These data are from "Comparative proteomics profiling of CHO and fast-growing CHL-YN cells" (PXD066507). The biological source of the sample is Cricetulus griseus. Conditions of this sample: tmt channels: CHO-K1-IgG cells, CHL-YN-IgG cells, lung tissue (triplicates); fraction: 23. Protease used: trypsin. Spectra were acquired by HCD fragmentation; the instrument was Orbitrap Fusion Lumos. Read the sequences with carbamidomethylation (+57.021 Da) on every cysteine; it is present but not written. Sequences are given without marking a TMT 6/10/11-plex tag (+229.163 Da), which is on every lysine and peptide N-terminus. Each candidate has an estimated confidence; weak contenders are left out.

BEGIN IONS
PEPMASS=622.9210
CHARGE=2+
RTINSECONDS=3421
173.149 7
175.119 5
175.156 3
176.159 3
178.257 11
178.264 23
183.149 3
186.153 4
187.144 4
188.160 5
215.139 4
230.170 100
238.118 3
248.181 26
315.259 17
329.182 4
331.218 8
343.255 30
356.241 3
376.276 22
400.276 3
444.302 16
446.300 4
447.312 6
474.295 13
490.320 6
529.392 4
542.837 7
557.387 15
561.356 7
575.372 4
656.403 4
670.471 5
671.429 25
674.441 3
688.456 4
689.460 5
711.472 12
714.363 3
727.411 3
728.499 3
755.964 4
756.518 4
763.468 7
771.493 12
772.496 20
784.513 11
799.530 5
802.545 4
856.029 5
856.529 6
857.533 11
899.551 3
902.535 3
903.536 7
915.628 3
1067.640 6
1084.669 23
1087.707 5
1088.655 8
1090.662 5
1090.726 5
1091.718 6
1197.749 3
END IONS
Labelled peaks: 230.17 is tag ion, 671.43 is y(4)-NH3, 376.28 is y(1), 444.30 is b(2), 557.39 is b(3), 784.51 is y(5)-NH3, 331.22 is b(1), 447.31 is y(2), 670.47 is b(4), 575.37 is y(3), 688.46 is y(4), 529.39 is a(3)
Peptide: TLLLQAK (99%)
Calculated monoisotopic mass: 1243.8270 Da
Precursor neutral mass: 1243.827 Da
Residues whose order the peaks leave open: none